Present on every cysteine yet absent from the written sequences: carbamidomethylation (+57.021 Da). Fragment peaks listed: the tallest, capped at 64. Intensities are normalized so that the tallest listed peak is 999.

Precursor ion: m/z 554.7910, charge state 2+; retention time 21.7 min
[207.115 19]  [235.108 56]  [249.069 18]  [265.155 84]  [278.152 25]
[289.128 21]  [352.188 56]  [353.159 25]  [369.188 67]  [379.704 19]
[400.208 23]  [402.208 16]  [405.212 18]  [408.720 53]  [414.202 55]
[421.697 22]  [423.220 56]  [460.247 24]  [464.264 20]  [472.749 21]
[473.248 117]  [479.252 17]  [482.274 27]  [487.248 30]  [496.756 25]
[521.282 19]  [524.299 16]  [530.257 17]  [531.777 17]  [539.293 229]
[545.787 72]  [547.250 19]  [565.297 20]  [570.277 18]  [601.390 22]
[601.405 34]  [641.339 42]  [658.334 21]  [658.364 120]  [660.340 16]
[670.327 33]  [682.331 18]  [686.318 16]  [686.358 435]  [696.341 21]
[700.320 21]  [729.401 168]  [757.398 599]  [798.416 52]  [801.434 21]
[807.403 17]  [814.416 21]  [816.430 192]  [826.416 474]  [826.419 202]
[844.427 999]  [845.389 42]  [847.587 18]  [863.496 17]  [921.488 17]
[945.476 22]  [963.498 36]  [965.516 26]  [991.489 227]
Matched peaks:
int SF: 235.11
y2: 265.16
y3: 352.19
b3: 369.19
y4-H2O: 405.21
b8-NH3 2+: 414.20
y4: 423.22
b4-H2O: 464.26
b4: 482.27
b9-H2O 2+: 487.25
b5-H2O: 521.28
int PDIGF: 530.26
b5: 539.29
precursor-H2O 2+: 545.79
a6: 658.36
b6: 686.36
a7: 729.40
b7: 757.40
a8: 816.43
b8-H2O: 826.42
b8: 844.43
a9: 963.50
b9: 991.49
ID: RPDIGFASFV
Match confidence: high, 99%
Chemical formula: C52H77N13O14
Theoretical neutral mass: 1107.5713 Da
Precursor error: -3.5 ppm
Matched intensity: 72%
Backbone bonds with an ion: 7 of 9
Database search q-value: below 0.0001
Measured neutral mass: 1107.567 Da
Order taken from the database: R1-D3

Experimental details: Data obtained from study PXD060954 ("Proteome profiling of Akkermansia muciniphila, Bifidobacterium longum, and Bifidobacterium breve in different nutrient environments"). The sample is from Akkermansia muciniphila ATCC BAA-835. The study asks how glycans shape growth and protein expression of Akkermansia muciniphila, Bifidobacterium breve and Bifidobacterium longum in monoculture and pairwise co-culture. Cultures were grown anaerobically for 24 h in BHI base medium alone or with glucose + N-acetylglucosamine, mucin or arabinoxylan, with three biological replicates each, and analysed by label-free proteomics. Sample conditions: strain: ATCC BAA-835; treatment: monoculture; medium: BHI base medium; material: cell pellet; time: 24 h. Cleaved with trypsin. What were the spectra measured on? timsTOF Pro.